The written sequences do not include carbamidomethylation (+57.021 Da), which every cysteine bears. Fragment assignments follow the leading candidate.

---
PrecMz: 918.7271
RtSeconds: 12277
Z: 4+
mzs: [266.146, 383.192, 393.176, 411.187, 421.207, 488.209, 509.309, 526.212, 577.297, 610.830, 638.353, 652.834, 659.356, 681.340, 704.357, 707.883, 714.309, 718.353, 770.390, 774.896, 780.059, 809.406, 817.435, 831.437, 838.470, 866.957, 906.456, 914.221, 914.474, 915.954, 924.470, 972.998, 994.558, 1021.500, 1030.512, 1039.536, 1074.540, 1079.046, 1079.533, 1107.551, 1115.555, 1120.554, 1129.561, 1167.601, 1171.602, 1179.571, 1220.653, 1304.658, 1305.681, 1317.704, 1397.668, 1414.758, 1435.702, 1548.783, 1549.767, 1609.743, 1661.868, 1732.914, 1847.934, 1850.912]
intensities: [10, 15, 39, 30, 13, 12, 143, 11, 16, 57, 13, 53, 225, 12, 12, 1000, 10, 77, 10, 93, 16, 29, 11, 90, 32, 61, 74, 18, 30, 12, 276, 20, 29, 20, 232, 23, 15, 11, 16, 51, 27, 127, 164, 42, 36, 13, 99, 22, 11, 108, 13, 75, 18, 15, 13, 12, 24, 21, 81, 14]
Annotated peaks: {"509.309": "y5", "638.353": "y6", "838.470": "y8", "994.558": "y10", "1220.653": "y12", "610.830": "y12 2+", "1317.704": "y13", "659.356": "y13 2+", "1414.758": "y14", "707.883": "y14 2+", "488.209": "b4", "714.309": "b6", "1039.536": "b9", "1167.601": "b10", "1304.658": "b11", "652.834": "b11 2+", "1435.702": "b12", "718.353": "b12 2+", "1548.783": "b13", "774.896": "b13 2+", "1661.868": "b14", "831.437": "b14 2+", "1732.914": "b15", "866.957": "b15 2+", "1847.934": "b16", "924.470": "b16 2+", "972.998": "b17 2+", "1030.512": "b18 2+", "1079.046": "b19 2+", "1129.561": "b20 2+", "915.954": "b16-NH3 2+", "1021.500": "b18-H2O 2+", "1120.554": "b20-H2O 2+", "914.221": "precursor-H2O 4+", "383.192": "internal-PEGV", "411.187": "internal-PDPT", "421.207": "internal-PPPE", "577.297": "internal-PPPEGV", "914.474": "precursor-H2O 4+ iso1"}
Candidate: DSERPEIVLQHMLIADPDPTPPPEGVSLEPPAPK
P(correct): 0.99
Could also be: none found
Mods: none
Elemental formula: C163H259N41O53S
Calculated monoisotopic mass: 3670.8553 Da
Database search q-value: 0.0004
Measured neutral mass: 3670.879 Da
Residues the ladder does not order: D1-R4, P5-E6, I7-L9, P23-E24, G25-V26, S27-L28, P30-K34

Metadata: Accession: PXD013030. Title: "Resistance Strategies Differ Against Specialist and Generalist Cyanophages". Recorded for this sample: organism: Synechococcus; treatment: cyanophage infection. Protease used: trypsin. Fragmentation by HCD; spectra measured on Q Exactive.